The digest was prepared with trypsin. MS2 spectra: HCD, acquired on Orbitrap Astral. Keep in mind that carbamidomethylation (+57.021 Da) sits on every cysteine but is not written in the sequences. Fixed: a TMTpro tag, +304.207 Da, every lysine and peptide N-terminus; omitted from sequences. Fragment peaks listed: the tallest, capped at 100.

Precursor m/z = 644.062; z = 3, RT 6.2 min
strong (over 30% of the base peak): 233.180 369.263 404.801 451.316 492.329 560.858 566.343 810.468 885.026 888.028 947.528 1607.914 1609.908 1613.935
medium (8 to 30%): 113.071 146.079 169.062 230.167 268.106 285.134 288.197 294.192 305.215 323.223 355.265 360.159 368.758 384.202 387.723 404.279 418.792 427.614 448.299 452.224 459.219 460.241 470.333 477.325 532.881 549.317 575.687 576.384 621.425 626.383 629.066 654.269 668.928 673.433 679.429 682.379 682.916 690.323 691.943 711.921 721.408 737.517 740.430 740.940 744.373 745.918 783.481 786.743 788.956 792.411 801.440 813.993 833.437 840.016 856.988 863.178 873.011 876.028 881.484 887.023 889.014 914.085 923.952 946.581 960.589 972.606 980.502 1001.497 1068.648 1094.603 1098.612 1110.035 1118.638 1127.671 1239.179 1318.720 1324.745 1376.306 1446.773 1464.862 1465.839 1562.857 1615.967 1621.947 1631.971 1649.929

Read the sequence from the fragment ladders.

Charge 3+ and m/z 644.062 put the neutral mass of the precursor at 1929.164 Da.

Starting from water plus a proton (19.018), the y series reads from the C-terminus:
y1 451.316: +432.298 = K(+304.21)
y2 566.343: +115.027 = D
y3 679.429: +113.086 = L/I
y4 810.468: +131.039 = M
y5 947.528: +137.060 = H
y6 1094.603: +147.075 = F
From the last y ion to the intact peptide (MH+): 835.57 = a gap, perhaps K(+304.21) + V, after taking off the terminal +304.21

Reading, N- to C-terminus: {835.57}FHMLDK (unresolved stretches are given as masses). I and L are not distinguished.

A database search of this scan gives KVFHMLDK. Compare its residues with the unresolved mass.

835.57 = (tmtpro)-K(tmtpro)V (calculated 835.578)
The peptide's calculated mass is 1929.169 Da.

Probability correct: 99%
Interpreted peaks:
m/z 305.215: cleaved tag
m/z 360.159: internal-MLD
m/z 369.263: b(1)++
m/z 384.202: internal-VFH
m/z 418.792: b(2)++
m/z 451.316: y(1)+
m/z 492.329: b(3)++
m/z 549.317: y(2)-NH3+
m/z 560.858: b(4)++
m/z 566.343: y(2)+
m/z 626.383: b(5)++
m/z 679.429: y(3)+
m/z 682.916: b(6)++
m/z 737.517: b(1)+
m/z 740.430: b(7)++
m/z 810.468: y(4)+
m/z 947.528: y(5)+
m/z 1094.603: y(6)+